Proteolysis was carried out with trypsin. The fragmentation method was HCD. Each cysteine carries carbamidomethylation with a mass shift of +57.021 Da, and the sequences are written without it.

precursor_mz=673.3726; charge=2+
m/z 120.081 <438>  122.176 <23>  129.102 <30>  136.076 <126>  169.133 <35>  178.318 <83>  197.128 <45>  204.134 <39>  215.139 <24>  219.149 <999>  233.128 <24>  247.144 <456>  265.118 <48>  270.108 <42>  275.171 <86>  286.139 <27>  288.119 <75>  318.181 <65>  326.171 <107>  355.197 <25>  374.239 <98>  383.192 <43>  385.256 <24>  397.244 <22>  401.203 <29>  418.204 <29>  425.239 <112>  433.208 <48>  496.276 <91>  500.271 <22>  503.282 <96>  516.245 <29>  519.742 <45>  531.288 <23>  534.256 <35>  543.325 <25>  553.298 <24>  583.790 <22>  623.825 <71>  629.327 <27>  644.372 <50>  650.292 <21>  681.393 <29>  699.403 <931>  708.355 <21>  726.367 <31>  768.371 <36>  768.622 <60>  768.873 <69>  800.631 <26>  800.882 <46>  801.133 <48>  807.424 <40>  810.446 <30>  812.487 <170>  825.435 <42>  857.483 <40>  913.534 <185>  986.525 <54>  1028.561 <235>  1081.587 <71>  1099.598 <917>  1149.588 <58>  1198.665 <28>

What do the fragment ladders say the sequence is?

Precursor (2+) at m/z 673.3726: neutral mass 1344.731 Da.

y series, read from the C-terminus, beginning at water plus a proton (19.018):
y2 204.134: +185.116 = perhaps G + K (order unknown)
y3 275.171: +71.037 = A
y4 374.239: +99.068 = V
y5 503.282: +129.043 = E
y7 699.403: +196.121 = perhaps P + V (order unknown)
y8 812.487: +113.084 = L/I
y9 913.534: +101.047 = T
y10 1028.561: +115.027 = D
y11 1099.598: +71.037 = A
y12 1198.665: +99.067 = V
From the end of the y ladder to the whole peptide (MH+): 147.07 = F

b series, read from the N-terminus, beginning at a proton (1.007):
b2 247.144: +246.137 = perhaps F + V (order unknown)
b3 318.181: +71.037 = A
b4 433.208: +115.027 = D
b5 534.256: +101.048 = T

What the steps support is FVADTL[196.121 Da]EVA[185.116 Da]; they leave the rest open. L stands for leucine or isoleucine, which have the same mass.

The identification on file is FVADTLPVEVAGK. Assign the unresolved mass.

The gap of 196.121 is PV, calculated 196.121.
The gap of 185.116 is GK, calculated 185.116.
The peptide's calculated mass is 1344.729 Da.

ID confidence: 99%
Ions assigned:
immonium F 120.081
y1-H2O 129.102
int PV-CO 169.133
int PV 197.128
y2 204.134
int TL 215.139
a2 219.149
b2 247.144
int ADT-H2O 270.108
y3 275.171
int VAD 286.139
int ADT 288.119
b3 318.181
int PVE 326.171
y4 374.239
int ADTL 401.203
int PVEV 425.239
b4 433.208
int PVEVA 496.276
y5 503.282
b5-H2O 516.245
b5 534.256
int PVEVAG 553.298
b6-H2O 629.327
y7-H2O 681.393
y7 699.403
y8 812.487
y9 913.534
y10 1028.561
y11-H2O 1081.587
y11 1099.598
y12 1198.665